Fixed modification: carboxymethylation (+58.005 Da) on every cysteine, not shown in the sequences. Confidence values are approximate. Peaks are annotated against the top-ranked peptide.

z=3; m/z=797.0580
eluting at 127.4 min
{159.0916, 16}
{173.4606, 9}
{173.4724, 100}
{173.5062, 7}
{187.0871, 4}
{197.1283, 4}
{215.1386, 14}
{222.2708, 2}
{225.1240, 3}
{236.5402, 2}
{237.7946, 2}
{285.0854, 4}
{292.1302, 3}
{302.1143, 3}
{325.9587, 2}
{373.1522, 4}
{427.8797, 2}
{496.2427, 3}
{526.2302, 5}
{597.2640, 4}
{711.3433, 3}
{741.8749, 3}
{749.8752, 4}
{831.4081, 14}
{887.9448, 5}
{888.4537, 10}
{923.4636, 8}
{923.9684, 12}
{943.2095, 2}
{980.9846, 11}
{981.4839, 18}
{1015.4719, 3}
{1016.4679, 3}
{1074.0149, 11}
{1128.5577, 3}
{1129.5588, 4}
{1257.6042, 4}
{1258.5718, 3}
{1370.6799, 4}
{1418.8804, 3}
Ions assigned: 159.0916 imm W, 215.1386 a2, 225.1240 b2-H2O, 373.1522 WDA internal, 496.2427 y4, 526.2302 b4-H2O, 597.2640 b5-H2O, 749.8752 y12++, 831.4081 y13++, 887.9448 y14++, 888.4537 y14++ isotope, 923.4636 y15++, 923.9684 y15++ isotope, 980.9846 y16++, 981.4839 y16++ isotope, 1015.4719 y8, 1016.4679 y8 isotope, 1074.0149 y17++, 1128.5577 y9, 1257.6042 y10, 1370.6799 y11
Sequences that fit:
1. ELWDALYQLEIDKFEYGEK (confidence 99%)
Modified residues: none
Theoretical neutral mass: 2388.1525 Da
Bond coverage: 11 of 18
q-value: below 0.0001
Source protein: Troponin T, fast skeletal muscle (TNNT3, Q75NG9)
Protein positions: 215-233
Order not fixed by the main ion series: E1-L2, D12-E15, Y16-K19

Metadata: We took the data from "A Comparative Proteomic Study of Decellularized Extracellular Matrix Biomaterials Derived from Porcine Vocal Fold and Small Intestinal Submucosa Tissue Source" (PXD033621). Source organism: Sus scrofa. Recorded for this sample: material: vocal fold; treatment: native (not decellularized). Enzyme: trypsin. MS/MS acquired on Orbitrap Fusion.